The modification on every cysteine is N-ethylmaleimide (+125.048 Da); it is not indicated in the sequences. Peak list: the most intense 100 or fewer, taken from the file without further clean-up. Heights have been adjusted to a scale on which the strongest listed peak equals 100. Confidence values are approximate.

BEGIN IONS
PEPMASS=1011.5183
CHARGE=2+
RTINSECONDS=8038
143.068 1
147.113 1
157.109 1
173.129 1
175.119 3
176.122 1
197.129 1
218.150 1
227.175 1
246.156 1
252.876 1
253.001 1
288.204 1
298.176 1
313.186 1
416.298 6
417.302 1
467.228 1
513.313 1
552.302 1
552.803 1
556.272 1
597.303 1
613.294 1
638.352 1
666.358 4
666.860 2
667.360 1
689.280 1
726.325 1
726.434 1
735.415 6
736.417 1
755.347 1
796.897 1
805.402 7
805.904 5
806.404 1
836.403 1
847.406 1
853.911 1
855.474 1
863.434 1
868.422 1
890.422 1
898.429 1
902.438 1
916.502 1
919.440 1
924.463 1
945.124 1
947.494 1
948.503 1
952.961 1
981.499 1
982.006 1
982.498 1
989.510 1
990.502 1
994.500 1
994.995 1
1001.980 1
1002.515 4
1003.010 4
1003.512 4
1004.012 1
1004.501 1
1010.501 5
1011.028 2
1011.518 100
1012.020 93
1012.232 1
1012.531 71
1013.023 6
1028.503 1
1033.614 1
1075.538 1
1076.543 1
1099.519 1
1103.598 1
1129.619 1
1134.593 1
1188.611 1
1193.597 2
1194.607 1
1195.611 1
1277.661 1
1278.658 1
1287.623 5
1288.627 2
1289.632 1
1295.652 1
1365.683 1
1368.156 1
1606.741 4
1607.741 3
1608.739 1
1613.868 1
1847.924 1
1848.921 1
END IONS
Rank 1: LLADYDVERPDFGDKLR (0.99)
PTMs: none
Molecular formula: C90H140N24O29
Monoisotopic mass: 2021.0218 Da
Precursor error: +0.1 ppm
Backbone bonds with an ion: 9 of 16
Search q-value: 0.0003
Measured neutral mass: 2021.022 Da
Order not shown by the fragments: A3-D4, Y5-D6, V7-E8, P10-D11, F12-D14
Fragment ions: 1011.518: parent^2, 1012.020: parent^2 13C, 805.402: y13^2, 416.298: y3, 735.415: y6, 1287.623: b11, 805.904: y13^2 13C, 666.358: y11^2, 1002.515: parent-H2O^2, 1606.741: b14, 1003.512: parent-H2O^2 13C2, 1003.010: parent-H2O^2 13C, 1607.741: b14 13C, 175.119: y1, 1288.627: b11 13C, 666.860: y11^2 13C, 806.404: y13^2 13C2, 1004.012: parent-H2O^2 13C3, 736.417: y6 13C, 417.302: y3 13C, 552.302: y9^2, 1608.739: b14 13C2, 947.494: y8, 667.360: y11^2 13C2, 1075.538: b9, 552.803: y9^2 13C, 948.503: y8 13C, 1103.598: y9, 1847.924: b16, 1289.632: b11 13C2, 1848.921: b16 13C, 157.109: y1-H2O, 853.911: y14-H2O^2, 1076.543: b9 13C, 898.429: y15^2, 288.204: y2, 924.463: b16^2, 176.122: y1 13C, 919.440: b8, 513.313: y4-H2O, 227.175: b2

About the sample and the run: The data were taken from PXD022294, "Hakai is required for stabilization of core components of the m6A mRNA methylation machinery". Organism of origin: Drosophila melanogaster. Recorded for this sample: strain: S2R+; material: cells; genotype: control knockdown (lacZ dsRNA). Proteolysis was carried out with trypsin. Fragmentation by HCD; spectra measured on Q Exactive Plus.